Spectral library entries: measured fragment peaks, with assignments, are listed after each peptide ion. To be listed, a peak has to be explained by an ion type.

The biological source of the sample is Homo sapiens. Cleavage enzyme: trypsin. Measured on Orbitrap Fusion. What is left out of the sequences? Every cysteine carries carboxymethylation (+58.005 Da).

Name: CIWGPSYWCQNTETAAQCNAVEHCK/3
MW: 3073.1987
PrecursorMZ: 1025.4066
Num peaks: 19
159.091 56 immonium W
247.110 75 a2
275.106 36 b2
445.183 14 y3
461.187 16 b3
518.206 49 b4
574.229 18 y4
673.295 17 y5
847.333 22 b7-H2O
1012.396 40 y17(2+)
1019.397 23 y8
1105.433 57 y18(2+)
1147.446 23 y9
1218.494 41 y10
1279.006 67 y21(2+)
1289.508 17 y11
1307.515 100 y22(2+)
1390.579 26 y12
1400.552 33 y23(2+)
Confidence: secure, 99%